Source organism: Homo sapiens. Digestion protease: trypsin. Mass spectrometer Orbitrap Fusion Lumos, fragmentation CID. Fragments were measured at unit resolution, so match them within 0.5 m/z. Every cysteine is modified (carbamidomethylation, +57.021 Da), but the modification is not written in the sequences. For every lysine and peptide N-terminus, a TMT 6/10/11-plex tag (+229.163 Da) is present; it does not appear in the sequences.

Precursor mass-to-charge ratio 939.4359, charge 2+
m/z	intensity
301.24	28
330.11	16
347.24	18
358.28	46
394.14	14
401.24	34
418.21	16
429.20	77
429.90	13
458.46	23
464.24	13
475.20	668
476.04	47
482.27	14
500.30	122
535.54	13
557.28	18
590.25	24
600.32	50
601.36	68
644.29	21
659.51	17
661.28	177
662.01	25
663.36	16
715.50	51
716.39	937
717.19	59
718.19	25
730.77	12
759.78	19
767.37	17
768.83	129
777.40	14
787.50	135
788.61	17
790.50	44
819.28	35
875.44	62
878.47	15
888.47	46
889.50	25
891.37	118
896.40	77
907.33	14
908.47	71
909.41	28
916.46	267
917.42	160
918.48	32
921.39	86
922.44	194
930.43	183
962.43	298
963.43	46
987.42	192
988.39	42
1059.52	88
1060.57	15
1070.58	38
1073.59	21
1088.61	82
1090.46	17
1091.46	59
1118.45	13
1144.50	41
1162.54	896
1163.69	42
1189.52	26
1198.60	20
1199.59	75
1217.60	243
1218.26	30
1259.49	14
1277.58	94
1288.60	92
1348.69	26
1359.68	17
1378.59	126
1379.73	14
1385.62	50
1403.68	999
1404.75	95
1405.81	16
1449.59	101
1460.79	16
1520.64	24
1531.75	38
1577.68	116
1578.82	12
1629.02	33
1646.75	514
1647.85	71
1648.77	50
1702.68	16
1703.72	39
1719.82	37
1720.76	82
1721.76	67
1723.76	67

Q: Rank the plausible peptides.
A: AGAATDAEATEADGADGR (very high)

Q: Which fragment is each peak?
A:
b1: 301.24
b2: 358.28
y4: 418.21
b3: 429.20
y5: 475.20
y5 isotope: 476.04
b4: 500.30
y6: 590.25
b5: 601.36
y7-17: 644.29
y7: 661.28
b6: 716.39
b6 isotope: 717.19
b7: 787.50
b7 isotope: 788.61
a8: 888.47
y9: 891.37
b8: 916.46
b8 isotope: 917.42
p-18^2: 930.43
y10: 962.43
y10 isotope: 963.43
b9: 987.42
b9 isotope: 988.39
b10-18: 1070.58
y11-18: 1073.59
b10: 1088.61
y11: 1091.46
y12-18: 1144.50
y12: 1162.54
y12 isotope: 1163.69
b11-18: 1199.59
b11: 1217.60
y13: 1277.58
b12: 1288.60
y14: 1378.59
y14 isotope: 1379.73
b13-18: 1385.62
b13: 1403.68
b13 isotope: 1404.75
y15: 1449.59
y16: 1520.64
b15: 1531.75
y17: 1577.68
y17 isotope: 1578.82
b16: 1646.75
b16 isotope: 1647.85
b17: 1703.72

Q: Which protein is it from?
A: Protein adenylyltransferase SelO, mitochondrial (SELENOO, Q9BVL4), residues 631 to 648.